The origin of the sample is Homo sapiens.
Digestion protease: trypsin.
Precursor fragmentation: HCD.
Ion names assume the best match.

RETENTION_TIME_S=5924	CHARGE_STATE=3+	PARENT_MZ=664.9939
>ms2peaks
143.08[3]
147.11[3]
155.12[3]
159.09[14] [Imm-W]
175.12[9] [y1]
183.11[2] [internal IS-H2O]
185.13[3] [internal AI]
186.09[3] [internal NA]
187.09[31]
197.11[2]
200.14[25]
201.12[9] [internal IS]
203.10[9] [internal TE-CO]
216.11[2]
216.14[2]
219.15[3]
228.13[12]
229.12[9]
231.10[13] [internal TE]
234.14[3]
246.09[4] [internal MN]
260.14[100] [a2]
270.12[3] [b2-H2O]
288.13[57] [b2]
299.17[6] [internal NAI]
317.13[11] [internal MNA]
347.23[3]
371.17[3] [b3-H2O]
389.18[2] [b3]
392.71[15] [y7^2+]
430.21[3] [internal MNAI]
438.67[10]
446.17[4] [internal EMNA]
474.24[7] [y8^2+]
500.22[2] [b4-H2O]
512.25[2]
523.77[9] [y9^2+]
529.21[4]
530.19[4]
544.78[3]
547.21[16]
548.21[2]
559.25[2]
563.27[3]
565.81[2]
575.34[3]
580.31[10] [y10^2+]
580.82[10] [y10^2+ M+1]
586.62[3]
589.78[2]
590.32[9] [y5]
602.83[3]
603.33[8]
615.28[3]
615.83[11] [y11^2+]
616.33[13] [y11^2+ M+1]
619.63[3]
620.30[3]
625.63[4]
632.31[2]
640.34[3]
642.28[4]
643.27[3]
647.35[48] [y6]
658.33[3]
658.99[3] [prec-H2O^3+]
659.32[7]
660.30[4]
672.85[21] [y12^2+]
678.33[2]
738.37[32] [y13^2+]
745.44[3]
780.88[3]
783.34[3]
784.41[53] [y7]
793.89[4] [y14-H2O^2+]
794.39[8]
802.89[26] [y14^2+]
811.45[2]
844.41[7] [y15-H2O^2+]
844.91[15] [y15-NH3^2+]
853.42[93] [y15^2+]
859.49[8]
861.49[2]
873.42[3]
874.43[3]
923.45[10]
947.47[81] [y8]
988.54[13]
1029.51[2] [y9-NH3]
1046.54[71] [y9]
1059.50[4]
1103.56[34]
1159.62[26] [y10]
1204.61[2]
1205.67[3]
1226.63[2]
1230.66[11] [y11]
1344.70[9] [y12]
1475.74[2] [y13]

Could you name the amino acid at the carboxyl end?
R (arginine).

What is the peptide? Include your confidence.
{"TWTEMNAIVYHGSQISR": "99%"}

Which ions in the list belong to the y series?
y1, y5, y6, y7, y8, y9, y10, y11, y12, y13, y14 and y15.

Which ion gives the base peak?
m/z 260.14 is assigned as a2, that is, the first 2 residues (TW), charge 1+, minus CO.

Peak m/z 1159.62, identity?
The ion y10 gives the peak at m/z 1159.62; it corresponds to the last 10 residues (IVYHGSQISR), charge 1+.